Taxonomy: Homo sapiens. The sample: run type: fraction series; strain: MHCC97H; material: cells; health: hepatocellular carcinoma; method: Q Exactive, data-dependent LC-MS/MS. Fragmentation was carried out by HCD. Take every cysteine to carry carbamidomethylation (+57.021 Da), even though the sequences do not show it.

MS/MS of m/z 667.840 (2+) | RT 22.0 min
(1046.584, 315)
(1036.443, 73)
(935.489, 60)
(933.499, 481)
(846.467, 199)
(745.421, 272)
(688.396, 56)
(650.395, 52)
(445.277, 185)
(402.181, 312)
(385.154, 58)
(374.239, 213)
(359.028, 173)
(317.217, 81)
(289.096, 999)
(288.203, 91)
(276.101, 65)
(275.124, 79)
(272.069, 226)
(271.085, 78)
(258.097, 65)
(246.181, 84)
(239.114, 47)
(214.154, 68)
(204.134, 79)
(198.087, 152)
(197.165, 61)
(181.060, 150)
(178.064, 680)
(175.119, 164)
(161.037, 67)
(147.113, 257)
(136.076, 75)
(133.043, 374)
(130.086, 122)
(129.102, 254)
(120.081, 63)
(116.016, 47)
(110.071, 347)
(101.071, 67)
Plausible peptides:
#1 CQLSTGGSVAGAVK, probability 99%
Mods: only the fixed ones | Molecular formula: C54H95N17O20S | Calculated monoisotopic mass: 1333.6660 Da | Share of listed intensity explained: 64% | Precursor neutral mass: 1333.665 Da
Peak identities: y1 at 147.113; y2 at 246.181; y3 at 317.217; y4 at 374.239; y5 at 445.277; y8 at 688.396; y9 at 745.421; y10 at 846.467; y11 at 933.499; y12 at 1046.584; b2 at 289.096; b3 at 402.181; y1-H2O at 129.102; y1-NH3 at 130.086; b2-H2O at 271.085; b2-NH3 at 272.069; b3-NH3 at 385.154; a1 at 133.043; Q immonium at 101.071